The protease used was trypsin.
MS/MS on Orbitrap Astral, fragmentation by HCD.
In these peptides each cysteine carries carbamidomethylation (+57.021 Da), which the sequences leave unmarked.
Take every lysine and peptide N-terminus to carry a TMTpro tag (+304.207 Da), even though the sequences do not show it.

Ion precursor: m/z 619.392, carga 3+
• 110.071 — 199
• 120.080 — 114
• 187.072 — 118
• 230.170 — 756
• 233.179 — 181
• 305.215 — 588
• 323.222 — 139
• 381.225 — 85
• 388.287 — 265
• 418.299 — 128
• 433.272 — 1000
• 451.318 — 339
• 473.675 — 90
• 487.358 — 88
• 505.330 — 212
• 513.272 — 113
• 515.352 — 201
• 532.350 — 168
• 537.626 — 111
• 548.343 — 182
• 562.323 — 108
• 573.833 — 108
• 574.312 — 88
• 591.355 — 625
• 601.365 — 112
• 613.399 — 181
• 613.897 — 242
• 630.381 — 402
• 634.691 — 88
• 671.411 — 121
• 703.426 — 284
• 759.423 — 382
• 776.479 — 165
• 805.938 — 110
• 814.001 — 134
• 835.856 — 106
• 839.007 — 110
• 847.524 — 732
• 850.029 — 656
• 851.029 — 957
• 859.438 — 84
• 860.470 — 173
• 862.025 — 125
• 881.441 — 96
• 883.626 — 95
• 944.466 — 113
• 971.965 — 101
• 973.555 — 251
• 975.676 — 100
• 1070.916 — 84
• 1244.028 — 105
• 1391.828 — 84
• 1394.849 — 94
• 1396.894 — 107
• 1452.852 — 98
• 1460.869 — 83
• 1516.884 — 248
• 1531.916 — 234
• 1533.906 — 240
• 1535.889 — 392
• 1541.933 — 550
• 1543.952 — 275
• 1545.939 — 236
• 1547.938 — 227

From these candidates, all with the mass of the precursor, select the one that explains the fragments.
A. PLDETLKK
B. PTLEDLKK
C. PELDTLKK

A
Matched b and y ions by option: 10 for A, 5 for B and 6 for C.

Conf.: 0.99
Ions assigned: 305.215 [intact tag], 451.318 [y1], 487.358 [a2], 515.352 [b2], 613.399 [prec-H2O^3], 613.897 [y5^2], 630.381 [b3], 671.411 [y6^2], 703.426 [b7^2], 759.423 [b4], 860.470 [b5], 883.626 [y2], 973.555 [b6]